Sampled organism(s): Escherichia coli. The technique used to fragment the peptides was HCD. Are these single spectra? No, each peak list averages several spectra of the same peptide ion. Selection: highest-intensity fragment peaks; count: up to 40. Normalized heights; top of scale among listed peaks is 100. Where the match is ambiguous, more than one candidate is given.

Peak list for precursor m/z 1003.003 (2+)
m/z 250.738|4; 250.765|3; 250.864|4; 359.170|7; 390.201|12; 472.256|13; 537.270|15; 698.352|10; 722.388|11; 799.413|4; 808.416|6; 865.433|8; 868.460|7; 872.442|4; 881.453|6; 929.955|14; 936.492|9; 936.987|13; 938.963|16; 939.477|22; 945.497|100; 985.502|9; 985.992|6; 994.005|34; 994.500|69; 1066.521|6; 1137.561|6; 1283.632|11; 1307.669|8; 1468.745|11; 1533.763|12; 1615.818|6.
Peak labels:
y3	390.201
y4	537.270
y6	722.388
y10	1066.521
y11	1137.561
y13	1307.669
y15	1533.763
y18++	945.497
b3	359.170
b4	472.256
b6	698.352
b8	868.460
b13	1283.632
b15	1468.745
b16	1615.818
b16++	808.416
b17++	865.433
b18++	929.955
y18-H2O++	936.492
y18-NH3++	936.987
b16-H2O++	799.413
parent-H2O++	994.005
parent-NH3++	994.500
Ranking: {"N(deam)SRIPEGLAGGTEGKFNEK": "confident"}
Molecular formula: C85H137N25O31; Theoretical neutral mass: 2003.9912 Da; Protein: Ferrienterobactin receptor (fepA, P05825); Organism: Escherichia coli; Order not shown by the fragments: S2-R3, P5-E6, G7-L8, G10-E13, G14-K15